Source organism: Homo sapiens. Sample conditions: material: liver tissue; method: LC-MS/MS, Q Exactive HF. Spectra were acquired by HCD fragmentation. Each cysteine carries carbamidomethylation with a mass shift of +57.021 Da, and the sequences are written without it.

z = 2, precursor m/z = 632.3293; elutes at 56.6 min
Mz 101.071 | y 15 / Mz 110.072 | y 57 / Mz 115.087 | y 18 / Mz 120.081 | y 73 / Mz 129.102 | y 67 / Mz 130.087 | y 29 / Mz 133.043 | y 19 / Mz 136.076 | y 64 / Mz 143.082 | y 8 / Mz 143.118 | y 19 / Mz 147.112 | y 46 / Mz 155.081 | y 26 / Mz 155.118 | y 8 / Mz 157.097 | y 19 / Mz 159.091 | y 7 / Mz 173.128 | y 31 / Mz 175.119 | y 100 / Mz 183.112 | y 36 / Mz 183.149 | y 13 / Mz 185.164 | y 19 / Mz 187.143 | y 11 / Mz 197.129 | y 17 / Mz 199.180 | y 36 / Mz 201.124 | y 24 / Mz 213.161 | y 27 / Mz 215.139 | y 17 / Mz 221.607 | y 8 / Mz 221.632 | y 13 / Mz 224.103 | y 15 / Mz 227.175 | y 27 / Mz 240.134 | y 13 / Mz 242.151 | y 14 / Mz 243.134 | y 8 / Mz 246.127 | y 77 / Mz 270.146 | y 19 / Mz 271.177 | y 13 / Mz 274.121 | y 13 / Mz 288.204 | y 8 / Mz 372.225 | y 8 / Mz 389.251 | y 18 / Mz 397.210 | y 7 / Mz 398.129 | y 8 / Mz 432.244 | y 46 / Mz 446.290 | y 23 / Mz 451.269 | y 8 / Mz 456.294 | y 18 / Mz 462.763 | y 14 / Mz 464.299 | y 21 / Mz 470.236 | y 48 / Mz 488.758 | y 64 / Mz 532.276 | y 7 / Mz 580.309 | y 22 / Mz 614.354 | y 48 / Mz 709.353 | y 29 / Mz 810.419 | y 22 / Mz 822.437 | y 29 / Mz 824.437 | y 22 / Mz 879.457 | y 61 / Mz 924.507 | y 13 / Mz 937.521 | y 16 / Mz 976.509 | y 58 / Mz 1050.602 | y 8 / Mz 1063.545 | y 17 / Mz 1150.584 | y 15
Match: LSSPGLEELYR, 90%
Modifications: none
Formula: C56H90N14O19
Calculated monoisotopic mass: 1262.6507 Da
Explained intensity: 35%
Bonds covered: 9 of 10
Source protein: Cell cycle and apoptosis regulator protein 2 (CCAR2, Q8N163)
Observed mass: 1262.644 Da
Stretches of unproven order: L9-Y10
Explained peaks: imm(Y) 136.076, a2 173.128, y1 175.119, b2-H2O 183.112, b2 201.124, b3-H2O 270.146, int(PGLE) 397.210, y3 451.269, y8++ 488.758, y9++ 532.276, y4 580.309, y5 709.353, y6 822.437, y7 879.457, y8 976.509, y9 1063.545, y10 1150.584